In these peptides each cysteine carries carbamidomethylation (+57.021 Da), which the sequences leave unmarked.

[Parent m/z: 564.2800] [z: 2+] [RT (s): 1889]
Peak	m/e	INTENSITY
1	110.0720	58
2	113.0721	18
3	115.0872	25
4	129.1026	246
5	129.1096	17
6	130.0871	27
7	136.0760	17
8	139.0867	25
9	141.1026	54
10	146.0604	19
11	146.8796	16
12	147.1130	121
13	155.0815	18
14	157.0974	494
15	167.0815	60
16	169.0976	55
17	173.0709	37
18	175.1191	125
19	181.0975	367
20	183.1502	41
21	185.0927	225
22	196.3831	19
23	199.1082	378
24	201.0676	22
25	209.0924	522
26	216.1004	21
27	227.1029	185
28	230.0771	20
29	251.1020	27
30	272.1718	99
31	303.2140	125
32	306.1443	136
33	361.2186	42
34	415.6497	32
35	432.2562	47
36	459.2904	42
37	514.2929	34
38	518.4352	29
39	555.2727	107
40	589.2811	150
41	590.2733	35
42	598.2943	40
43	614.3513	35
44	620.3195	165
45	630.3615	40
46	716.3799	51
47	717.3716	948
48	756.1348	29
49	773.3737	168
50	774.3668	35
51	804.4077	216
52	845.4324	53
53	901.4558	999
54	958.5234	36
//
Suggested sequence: EPPSPGMERK 99%
Modifications: none
Intensity explained: 72%
Bonds covered: 7 of 9
Neutral mass: 1126.545 Da
Stretches of unproven order: E1-P2, G6-M7
What each peak is: y(1)+ +K = 147.1130, y(2)+ +R = 303.2140, y(3)+ +E = 432.2562, y(5)+ +GM = 620.3195, y(6)+ +P = 717.3716, y(7)+ +S = 804.4077, y(8)+ +P = 901.4558, b(2)+ +EP = 227.1029, y(1)-H2O+ = 129.1026, y(1)-NH3+ = 130.0871, b(2)-H2O+ = 209.0924, b(3)-H2O+ = 306.1443, a(2)+ = 199.1082, precursor-H2O++ = 555.2727, int(PG) = 155.0815, int(PS-CO) = 157.0974, int(PS-H2O) = 167.0815, int(PS) = 185.0927

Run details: Organism of origin: Homo sapiens. Conditions of this sample: strain: HEK293T; material: cells; method: Q Exactive, data-dependent MS/MS. Proteins were proteolysed with trypsin. Fragment ions were generated by HCD.